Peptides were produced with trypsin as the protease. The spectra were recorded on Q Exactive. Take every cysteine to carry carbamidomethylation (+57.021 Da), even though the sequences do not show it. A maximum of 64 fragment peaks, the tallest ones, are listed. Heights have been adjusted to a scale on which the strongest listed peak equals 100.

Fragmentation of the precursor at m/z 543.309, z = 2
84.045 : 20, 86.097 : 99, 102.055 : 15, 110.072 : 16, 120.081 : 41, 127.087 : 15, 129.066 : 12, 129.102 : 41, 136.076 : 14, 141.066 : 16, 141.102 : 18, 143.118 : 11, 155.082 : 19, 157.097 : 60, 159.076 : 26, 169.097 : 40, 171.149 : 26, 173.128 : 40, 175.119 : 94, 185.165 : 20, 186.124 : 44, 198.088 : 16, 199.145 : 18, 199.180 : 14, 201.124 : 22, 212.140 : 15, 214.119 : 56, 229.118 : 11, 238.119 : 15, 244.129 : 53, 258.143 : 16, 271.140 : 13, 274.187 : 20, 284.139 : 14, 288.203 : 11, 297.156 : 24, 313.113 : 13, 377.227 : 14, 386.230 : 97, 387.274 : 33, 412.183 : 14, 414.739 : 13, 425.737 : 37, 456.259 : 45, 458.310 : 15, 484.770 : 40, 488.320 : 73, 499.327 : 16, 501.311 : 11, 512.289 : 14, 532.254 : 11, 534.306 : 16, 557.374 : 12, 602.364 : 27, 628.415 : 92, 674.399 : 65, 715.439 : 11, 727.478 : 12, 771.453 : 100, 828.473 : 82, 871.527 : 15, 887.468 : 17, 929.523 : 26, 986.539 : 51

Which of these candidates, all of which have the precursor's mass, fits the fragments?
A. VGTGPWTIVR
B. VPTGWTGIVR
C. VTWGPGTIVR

Answer A: VGTGPWTIVR.

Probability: 99%
What each peak is: 771.453 [y(6)] | 86.097 [imm L/I] | 386.230 [y(6)²⁺] | 175.119 [y(1)] | 828.473 [y(7)] | 488.320 [y(4)] | 674.399 [y(5)] | 157.097 [b(2)] | 986.539 [y(9)] | 456.259 [y(8)-H2O²⁺] | 129.102 [a(2)] | 484.770 [y(9)-H2O²⁺] | 387.274 [y(3)] | 159.076 [int GT] | 929.523 [y(8)] | 297.156 [b(4)-H2O] | 274.187 [y(2)] | 155.082 [int GP] | 258.143 [b(3)] | 534.306 [p-H2O²⁺] | 141.066 [int GT-H2O] | 127.087 [int GP-CO] | 377.227 [y(6)-H2O²⁺] | 284.139 [int PW] | 414.739 [y(7)²⁺]